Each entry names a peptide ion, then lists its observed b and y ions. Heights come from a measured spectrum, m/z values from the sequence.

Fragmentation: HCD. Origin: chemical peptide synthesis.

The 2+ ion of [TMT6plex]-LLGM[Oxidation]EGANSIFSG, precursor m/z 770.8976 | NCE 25
(163.071, 17) = y_2
(310.140, 97) = y_3
(343.254, 9) = b_1
(423.224, 6) = y_4
(456.338, 20) = b_2
(513.360, 11) = b_3
(660.395, 26) = b_4
(789.438, 29) = b_5
(846.459, 26) = b_6
(917.496, 54) = b_7
(1031.539, 37) = b_8
(1118.571, 60) = b_9
(1231.655, 100) = b_10

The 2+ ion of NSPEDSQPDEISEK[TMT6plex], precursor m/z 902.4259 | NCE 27
(202.082, 4) = b_2
(299.135, 2) = b_3
(376.276, 10) = y_1
(428.178, 4) = b_4
(505.318, 5) = y_2
(523.782, 3) = y_7++
(543.205, 4) = b_5
(587.811, 1) = y_8++
(592.350, 27) = y_3
(630.237, 5) = b_6
(705.434, 11) = y_4
(758.295, 14) = b_7
(801.888, 50) = y_12++
(834.477, 7) = y_5
(845.404, 4) = y_13++
(949.504, 3) = y_6
(1046.557, 100) = y_7
(1174.615, 5) = y_8
(1261.647, 6) = y_9
(1376.674, 4) = y_10

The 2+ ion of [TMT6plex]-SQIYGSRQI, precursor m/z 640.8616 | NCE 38
(132.102, 7) = y_1
(260.160, 13) = y_2
(317.202, 53) = b_1
(416.262, 6) = y_3
(445.261, 87) = b_2
(503.294, 7) = y_4
(511.285, 100) = b_7++
(558.345, 96) = b_3
(560.315, 24) = y_5
(575.314, 27) = b_8++
(721.408, 49) = b_4
(723.378, 35) = y_6
(778.430, 29) = b_5
(836.462, 18) = y_7
(865.462, 22) = b_6
(964.521, 16) = y_8
(1021.563, 2) = b_7

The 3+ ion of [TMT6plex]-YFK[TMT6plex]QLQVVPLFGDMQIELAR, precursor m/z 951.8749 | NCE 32
(175.119, 3) = y_1
(359.240, 3) = y_3
(393.234, 3) = b_1
(449.284, 2) = b_3++
(488.283, 1) = y_4
(513.313, 7) = b_4++
(569.855, 14) = b_5++
(601.367, 1) = y_5
(633.884, 69) = b_6++
(683.418, 91) = b_7++
(695.363, 11) = y_12++
(729.425, 2) = y_6
(732.953, 100) = b_8++
(744.898, 2) = y_13++
(781.479, 1) = b_9++
(838.021, 6) = b_10++
(860.466, 10) = y_7
(897.560, 1) = b_3
(911.555, 1) = b_11++
(975.493, 2) = y_8
(997.579, 3) = b_13++
(1032.514, 8) = y_9
(1138.703, 2) = b_5
(1179.583, 8) = y_10
(1231.196, 1) = y_19++
(1266.761, 1) = b_6
(1292.667, 2) = y_11
(1365.829, 3) = b_7
(1389.719, 34) = y_12
(1464.898, 3) = b_8
(1488.788, 4) = y_13
(1587.856, 1) = y_14

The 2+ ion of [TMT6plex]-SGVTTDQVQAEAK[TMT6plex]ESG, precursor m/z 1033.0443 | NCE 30
(317.202, 30) = b_1
(374.224, 20) = b_2
(473.292, 60) = b_3
(574.340, 30) = b_4
(649.372, 20) = y_4
(675.387, 20) = b_5
(720.409, 40) = y_5
(790.414, 100) = b_6
(849.452, 20) = y_6
(887.491, 10) = b_13++
(918.473, 30) = b_7
(920.489, 40) = y_7
(1017.541, 20) = b_8
(1048.547, 20) = y_8
(1147.616, 20) = y_9
(1275.674, 30) = y_10
(1345.680, 10) = b_11

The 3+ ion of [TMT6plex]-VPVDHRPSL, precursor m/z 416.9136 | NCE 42
(110.071, 15) = imm H
(132.102, 2) = y_1
(219.134, 2) = y_2
(305.177, 2) = y_5++
(316.187, 3) = y_3
(329.239, 100) = b_1
(426.291, 2) = b_2
(472.288, 5) = y_4
(525.360, 2) = b_3
(609.347, 10) = y_5
(640.387, 3) = b_4
(724.374, 2) = y_6

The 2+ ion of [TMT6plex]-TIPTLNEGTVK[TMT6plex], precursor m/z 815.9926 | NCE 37
(331.218, 100) = b_1
(376.276, 56) = y_1
(444.302, 74) = b_2
(475.344, 18) = y_2
(576.392, 6) = y_3
(594.345, 3) = y_9++
(633.413, 30) = y_4
(642.402, 10) = b_4
(755.486, 8) = b_5
(762.456, 14) = y_5
(869.529, 5) = b_6
(876.499, 18) = y_6
(989.583, 11) = y_7
(998.572, 5) = b_7
(1055.593, 3) = b_8
(1090.631, 7) = y_8
(1156.641, 5) = b_9
(1187.683, 67) = y_9
(1255.710, 3) = b_10
(1300.767, 7) = y_10

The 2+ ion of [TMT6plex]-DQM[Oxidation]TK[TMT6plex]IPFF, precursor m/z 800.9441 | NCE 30
(313.155, 4) = y_2
(345.197, 19) = b_1
(410.207, 22) = y_3
(473.256, 6) = b_2
(523.292, 3) = y_4
(539.802, 26) = b_5++
(596.344, 100) = b_6++
(620.291, 1) = b_3
(644.870, 4) = b_7++
(718.405, 32) = b_8++
(721.339, 1) = b_4
(880.549, 6) = y_5
(981.597, 3) = y_6
(1078.597, 3) = b_5
(1191.681, 9) = b_6
(1256.691, 2) = y_8

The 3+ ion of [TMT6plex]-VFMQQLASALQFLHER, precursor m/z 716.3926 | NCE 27
(175.119, 13) = y_1
(221.114, 1) = y_3++
(304.162, 23) = y_2
(329.239, 4) = b_1
(351.190, 4) = y_5++
(415.219, 10) = y_6++
(441.220, 45) = y_3
(471.761, 18) = y_7++
(476.307, 20) = b_2
(507.280, 12) = y_8++
(550.796, 30) = y_9++
(554.305, 32) = y_4
(586.315, 27) = y_10++
(607.348, 41) = b_3
(642.857, 12) = y_11++
(701.373, 55) = y_5
(706.886, 4) = y_12++
(735.406, 43) = b_4
(829.432, 68) = y_6
(863.465, 100) = b_5
(909.970, 2) = y_15++
(922.508, 11) = b_14++
(942.516, 56) = y_7
(976.549, 22) = b_6
(987.029, 11) = b_15++
(1013.553, 29) = y_8
(1047.586, 22) = b_7
(1100.585, 79) = y_9
(1134.618, 7) = b_8
(1171.622, 66) = y_10
(1205.655, 10) = b_9
(1284.706, 12) = y_11
(1318.739, 5) = b_10
(1412.765, 3) = y_12